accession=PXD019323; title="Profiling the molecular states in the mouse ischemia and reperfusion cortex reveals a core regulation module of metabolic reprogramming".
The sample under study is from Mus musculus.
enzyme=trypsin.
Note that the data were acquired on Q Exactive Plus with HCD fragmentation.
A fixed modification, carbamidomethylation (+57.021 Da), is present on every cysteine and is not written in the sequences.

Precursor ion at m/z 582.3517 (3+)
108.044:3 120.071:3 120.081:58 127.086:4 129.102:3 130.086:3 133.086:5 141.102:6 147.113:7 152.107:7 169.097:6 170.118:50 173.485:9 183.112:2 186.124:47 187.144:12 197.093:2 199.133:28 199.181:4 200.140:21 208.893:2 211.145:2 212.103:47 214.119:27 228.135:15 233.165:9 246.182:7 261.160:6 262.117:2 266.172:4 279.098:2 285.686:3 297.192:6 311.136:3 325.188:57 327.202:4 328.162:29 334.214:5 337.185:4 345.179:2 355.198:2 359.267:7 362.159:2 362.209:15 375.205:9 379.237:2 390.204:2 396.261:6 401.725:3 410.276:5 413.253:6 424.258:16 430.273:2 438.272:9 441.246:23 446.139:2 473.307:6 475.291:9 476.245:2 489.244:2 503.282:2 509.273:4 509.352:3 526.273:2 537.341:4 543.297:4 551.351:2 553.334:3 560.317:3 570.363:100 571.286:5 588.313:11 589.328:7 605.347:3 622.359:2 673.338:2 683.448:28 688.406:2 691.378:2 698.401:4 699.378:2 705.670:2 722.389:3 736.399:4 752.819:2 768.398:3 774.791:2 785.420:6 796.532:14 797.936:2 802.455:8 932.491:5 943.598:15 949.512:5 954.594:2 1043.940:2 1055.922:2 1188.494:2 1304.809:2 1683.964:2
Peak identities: 147.113 [y1+], 246.182 [y2+], 359.267 [y3+], 473.307 [y4+], 570.363 [y5+], 285.686 [y5++], 683.448 [y6+], 796.532 [y7+], 943.598 [y8+], 1304.809 [y10+], 214.119 [b2+], 328.162 [b3+], 441.246 [b4+], 588.313 [b5+], 802.455 [b6+], 401.725 [b6++], 949.512 [b7+], 129.102 [y1-H2O+], 130.086 [y1-NH3+], 553.334 [y5-NH3+], 197.093 [b2-NH3+], 311.136 [b3-NH3+], 571.286 [b5-NH3+], 785.420 [b6-NH3+], 932.491 [b7-NH3+], 186.124 [a2+], 413.253 [a4+], 560.317 [a5+], 200.140 [int(NI-CO)], 211.145 [int(IP)], 212.103 [int(PN)], 228.135 [int(NI)], 233.165 [int(IF-CO)], 261.160 [int(IF)], 325.188 [int(IPN)], 327.202 [int(VNI)], 334.214 [int(FK[hydroxyisobutyryl]-CO)], 362.209 [int(FK[hydroxyisobutyryl])], 375.205 [int(NIF)], 424.258 [int(PNIV)], 438.272 [int(IIPN)], 475.291 [int(IFK[hydroxyisobutyryl])], 622.359 [int(IFK[hydroxyisobutyryl]F)], 120.081 [imm(F)]
Likeliest peptide: NVNIFK[hydroxyisobutyryl]FIIPNIVK
ID confidence: 90%
Alternative assignments: nothing close
Modifications: hydroxyisobutyrylation on K6 | Elemental formula: C85H137N19O20 | Monoisotopic mass: 1744.0287 Da | Mass error: +2.6 ppm | Cleavages seen: 12 of 13 | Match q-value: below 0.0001 | Protein: L-lactate dehydrogenase A chain (Ldha, P06151) | Residues: 113-126 | Observed mass: 1744.033 Da